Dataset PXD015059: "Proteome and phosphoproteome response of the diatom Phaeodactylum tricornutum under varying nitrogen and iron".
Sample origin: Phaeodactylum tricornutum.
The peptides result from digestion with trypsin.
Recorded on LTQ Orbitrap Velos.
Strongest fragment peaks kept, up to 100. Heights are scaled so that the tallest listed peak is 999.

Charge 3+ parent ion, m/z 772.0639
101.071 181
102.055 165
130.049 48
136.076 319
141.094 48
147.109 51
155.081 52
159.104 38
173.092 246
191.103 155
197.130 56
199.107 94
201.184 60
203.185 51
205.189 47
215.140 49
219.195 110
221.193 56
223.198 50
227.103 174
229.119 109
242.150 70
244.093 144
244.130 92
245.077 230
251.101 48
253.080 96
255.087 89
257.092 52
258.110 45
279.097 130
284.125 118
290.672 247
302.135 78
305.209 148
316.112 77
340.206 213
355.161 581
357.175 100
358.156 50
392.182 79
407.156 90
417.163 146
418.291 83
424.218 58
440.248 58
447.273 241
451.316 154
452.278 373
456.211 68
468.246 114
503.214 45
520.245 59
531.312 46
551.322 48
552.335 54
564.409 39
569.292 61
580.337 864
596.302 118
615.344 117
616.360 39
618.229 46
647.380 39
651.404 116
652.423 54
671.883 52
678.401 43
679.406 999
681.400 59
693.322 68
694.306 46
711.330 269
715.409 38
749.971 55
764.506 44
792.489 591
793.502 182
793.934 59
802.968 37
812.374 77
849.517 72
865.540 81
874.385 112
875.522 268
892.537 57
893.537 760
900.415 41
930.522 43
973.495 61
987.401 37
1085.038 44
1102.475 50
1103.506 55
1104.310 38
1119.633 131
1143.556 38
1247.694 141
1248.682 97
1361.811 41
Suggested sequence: [iTRAQ8plex]-FQVLTPEQIQDYLDEAT, probability 0.99
Modified residues: an iTRAQ 8-plex tag on the N-terminus
Molecular formula: C97[13C]7H160N23[15N]O35
Monoisotopic mass: 2313.1683 Da
Precursor error: +0.7 ppm
Cleavages seen: 8 of 16
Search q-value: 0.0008
Protein match: Proteasome alpha-type subunits domain-containing protein (PHATRDRAFT_49897, B7GC84)
Protein's organism: Phaeodactylum tricornutum
Peak annotations: 679.406 (b3), 580.337 (b2), 893.537 (b5), 792.489 (b4), 355.161 (int(PEQ)), 452.278 (b1), 136.076 (imm Y), 711.330 (int(PEQIQD)), 875.522 (b5-H2O), 173.092 (y2-H2O), 245.077 (int(DE)), 101.071 (imm Q), 227.103 (int(PE)), 102.055 (y1-H2O), 191.103 (y2), 305.209 (whole tag), 417.163 (y4-H2O), 244.093 (int(QD)), 1247.694 (b8), 1119.633 (b7), 279.097 (int(DY)), 596.302 (int(PEQIQ)), 651.404 (a3), 468.246 (int(PEQI)), 229.119 (int(LD)), 357.175 (int(IQD)), 199.107 (int(TP)), 407.156 (int(QDY)), 865.540 (a5), 392.182 (int(DYL)), 302.135 (y3-H2O), 316.112 (int(DEA)), 242.150 (int(QI)), 456.211 (int(TPEQ)), 197.130 (int(LT-H2O)), 215.140 (int(LT)), 251.101 (int(DY-CO)), 258.110 (int(EQ))